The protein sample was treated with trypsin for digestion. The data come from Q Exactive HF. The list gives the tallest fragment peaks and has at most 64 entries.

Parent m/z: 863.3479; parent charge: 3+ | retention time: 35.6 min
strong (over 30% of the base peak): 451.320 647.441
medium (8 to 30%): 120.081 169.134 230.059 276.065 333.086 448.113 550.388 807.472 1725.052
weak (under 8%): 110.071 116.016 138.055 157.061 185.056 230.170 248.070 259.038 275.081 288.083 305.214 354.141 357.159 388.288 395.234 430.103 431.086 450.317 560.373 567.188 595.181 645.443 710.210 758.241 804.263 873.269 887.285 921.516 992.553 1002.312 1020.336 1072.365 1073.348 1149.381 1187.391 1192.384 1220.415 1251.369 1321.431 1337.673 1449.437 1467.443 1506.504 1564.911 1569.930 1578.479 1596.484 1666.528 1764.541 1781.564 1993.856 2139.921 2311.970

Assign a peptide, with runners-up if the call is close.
{"C(cam)DGDFDC(cam)EDHTDEANC(cam)PVK(tmtpro)": "99%"}

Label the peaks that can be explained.
647.441 = y3+ | 451.320 = y1+ | 550.388 = y2+ | 807.472 = y4+ | 276.065 = b2+ | 448.113 = b4+ | 333.086 = b3+ | 120.081 = imm(F) | 1596.484 = b13+ | 1467.443 = b12+ | 430.103 = b4-H2O+ | 110.071 = imm(H) | 305.214 = cleaved tag | 921.516 = y5+ | 1578.479 = b13-H2O+ | 1781.564 = b15+ | 710.210 = b6+ | 248.070 = a2+ | 567.188 = a5+ | 1764.541 = b15-NH3+ | 288.083 = internal-DGD | 992.553 = y6+ | 275.081 = internal-NC(cam) | 1251.369 = b10+ | 357.159 = internal-C(cam)PV | 1993.856 = y14+ | 1449.437 = b12-H2O+ | 595.181 = b5+ | 354.141 = internal-DHT | 1337.673 = y9+

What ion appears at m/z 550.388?
Assignment for m/z 550.388: y2+, i.e. the last 2 residues (VK), charge 1+.

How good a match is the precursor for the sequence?
Against the calculated m/z of 863.3480, the error is -0.1 ppm.

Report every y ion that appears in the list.
y1, y2, y3, y4, y5, y6, y9 and y14.

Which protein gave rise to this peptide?
Heparan sulfate proteoglycan 2 (Hspg2, F1LTJ5), residues 360 to 378.